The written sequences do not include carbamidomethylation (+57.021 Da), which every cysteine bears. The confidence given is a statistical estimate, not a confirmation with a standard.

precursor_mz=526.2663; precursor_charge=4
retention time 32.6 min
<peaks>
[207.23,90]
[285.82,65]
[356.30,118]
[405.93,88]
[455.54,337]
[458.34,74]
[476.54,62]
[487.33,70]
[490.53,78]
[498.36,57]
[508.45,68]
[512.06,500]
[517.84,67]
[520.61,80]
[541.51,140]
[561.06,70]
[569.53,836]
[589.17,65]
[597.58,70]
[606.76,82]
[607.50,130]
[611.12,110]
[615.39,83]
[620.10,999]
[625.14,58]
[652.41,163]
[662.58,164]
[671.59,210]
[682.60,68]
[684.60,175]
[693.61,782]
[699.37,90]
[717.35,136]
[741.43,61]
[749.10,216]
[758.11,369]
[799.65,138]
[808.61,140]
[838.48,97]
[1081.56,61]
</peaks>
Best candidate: IQNMTEFTDIVVRENHR
Confidence: 99%
Precursor mass error: -0.7 ppm
Intensity explained: 70%
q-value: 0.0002
Observed mass: 2101.036 Da
Order not fixed by the main ion series: I1-M4, V12-R17
Fragment assignments: y6^2+ (405.93), y7^2+ (455.54), y8^2+ (512.06), y9^2+ (569.53), y10^2+ (620.10), y11^2+ (693.61), y12^2+ (758.11), y13^2+ (808.61), b4 (487.33), b6 (717.35), b10^2+ (597.58), y11-H2O^2+ (684.60), y12-H2O^2+ (749.10), y13-H2O^2+ (799.65), b6-H2O (699.37), b3 or y5^2+ (356.30)

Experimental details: Experimental condition: run type: fraction series; organism: Candidatus Nanohaloarchaeum antarcticus with Halorubrum lacusprofundi (enrichment co-culture); material: cells (whole cell protein extract); extract: SDS-PAGE gel slice, in-gel trypsin digest; fraction: gel slice below 52 kDa. Proteolysis: trypsin. Instrument for these spectra: Orbitrap Fusion Lumos. Expect fragment mass errors of up to 0.5 m/z.